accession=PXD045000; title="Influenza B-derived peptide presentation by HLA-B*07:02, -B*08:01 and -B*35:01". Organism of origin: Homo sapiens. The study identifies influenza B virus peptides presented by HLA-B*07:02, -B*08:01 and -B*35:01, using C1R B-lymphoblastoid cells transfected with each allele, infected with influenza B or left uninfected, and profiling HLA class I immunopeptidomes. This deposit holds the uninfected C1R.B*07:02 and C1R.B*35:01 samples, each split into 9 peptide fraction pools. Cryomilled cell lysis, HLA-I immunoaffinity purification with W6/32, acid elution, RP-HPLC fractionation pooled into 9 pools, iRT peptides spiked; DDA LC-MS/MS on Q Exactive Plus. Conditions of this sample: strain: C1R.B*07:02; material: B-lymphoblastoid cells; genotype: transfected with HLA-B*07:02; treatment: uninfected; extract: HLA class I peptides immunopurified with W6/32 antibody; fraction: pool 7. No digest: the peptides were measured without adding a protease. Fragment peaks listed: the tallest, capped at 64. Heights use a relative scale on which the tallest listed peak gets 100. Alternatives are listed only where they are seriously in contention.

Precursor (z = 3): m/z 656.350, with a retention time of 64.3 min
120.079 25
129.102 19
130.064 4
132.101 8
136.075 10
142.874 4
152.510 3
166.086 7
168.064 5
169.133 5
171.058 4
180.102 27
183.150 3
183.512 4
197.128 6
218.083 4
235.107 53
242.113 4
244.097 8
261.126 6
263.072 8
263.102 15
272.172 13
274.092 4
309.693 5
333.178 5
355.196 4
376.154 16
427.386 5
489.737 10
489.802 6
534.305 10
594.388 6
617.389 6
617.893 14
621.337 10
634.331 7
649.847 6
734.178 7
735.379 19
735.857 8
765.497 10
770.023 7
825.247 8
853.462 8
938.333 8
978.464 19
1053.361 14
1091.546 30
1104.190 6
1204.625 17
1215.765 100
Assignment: DFTGTIKLLNENSYVPR - fairly high, 90%
Molecular formula: C88H139N23O28
Calculated monoisotopic mass: 1966.0160 Da
Share of listed intensity explained: 37%
Neutral mass: 1966.028 Da
Order not shown by the fragments: D1-F2, T3-K7, N10-E11, Y14-V15, P16-R17
Assigned peaks: 235.107 a_2, 1091.546 y_9, 120.079 immonium F, 735.379 y_6, 978.464 y_8, 1204.625 y_10, 263.102 b_2, 272.172 y_2, 489.737 y_8++, 534.305 y_4, 136.075 immonium Y, 621.337 y_5